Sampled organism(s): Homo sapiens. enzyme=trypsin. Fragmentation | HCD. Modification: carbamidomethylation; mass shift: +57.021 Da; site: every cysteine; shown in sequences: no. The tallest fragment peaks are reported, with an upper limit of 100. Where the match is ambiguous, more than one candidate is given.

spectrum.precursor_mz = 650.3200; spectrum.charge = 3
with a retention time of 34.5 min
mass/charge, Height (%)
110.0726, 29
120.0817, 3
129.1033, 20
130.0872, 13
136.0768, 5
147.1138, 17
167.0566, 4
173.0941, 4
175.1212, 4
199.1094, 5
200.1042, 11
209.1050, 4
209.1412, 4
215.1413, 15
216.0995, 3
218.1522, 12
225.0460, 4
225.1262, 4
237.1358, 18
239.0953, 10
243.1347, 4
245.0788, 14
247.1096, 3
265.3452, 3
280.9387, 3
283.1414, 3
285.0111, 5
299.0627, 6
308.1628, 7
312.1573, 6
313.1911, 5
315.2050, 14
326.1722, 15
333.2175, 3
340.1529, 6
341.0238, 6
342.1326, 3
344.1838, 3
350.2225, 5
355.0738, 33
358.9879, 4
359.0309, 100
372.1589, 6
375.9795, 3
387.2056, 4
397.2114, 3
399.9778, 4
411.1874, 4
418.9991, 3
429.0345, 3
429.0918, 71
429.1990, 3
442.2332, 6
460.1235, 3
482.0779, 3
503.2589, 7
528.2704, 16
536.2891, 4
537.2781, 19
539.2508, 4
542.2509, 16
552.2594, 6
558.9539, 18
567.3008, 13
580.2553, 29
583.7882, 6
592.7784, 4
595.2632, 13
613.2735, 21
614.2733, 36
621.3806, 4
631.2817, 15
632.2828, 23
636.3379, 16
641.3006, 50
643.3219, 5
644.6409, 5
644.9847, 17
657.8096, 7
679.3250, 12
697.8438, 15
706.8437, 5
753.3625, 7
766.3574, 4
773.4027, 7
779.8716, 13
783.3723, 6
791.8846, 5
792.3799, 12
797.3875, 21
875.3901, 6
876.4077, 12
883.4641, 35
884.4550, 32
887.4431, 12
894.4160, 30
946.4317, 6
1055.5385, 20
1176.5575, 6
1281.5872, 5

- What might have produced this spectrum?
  {"(pyro)-QYPAHVSQPANHVTSMAK": "99%"}

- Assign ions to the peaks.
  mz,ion
147.1138,y1
218.1522,y2
537.2781,y5
636.3379,y6
773.4027,y7
387.2056,y7^2
887.4431,y8
1055.5385,y10
528.2704,y10^2
558.9539,y16^3
372.1589,b3
580.2553,b5
679.3250,b6
766.3574,b7
894.4160,b8
1176.5575,b11
706.8437,b13^2
129.1033,y1-H2O
130.0872,y1-NH3
583.7882,y11-NH3^2
876.4077,b8-H2O
697.8438,b13-H2O^2
791.8846,b15-H2O^2
247.1096,a2
552.2594,a5
644.6409,prec-NH3^3
283.1414,internal PAN
110.0726,Imm-H
136.0768,Imm-Y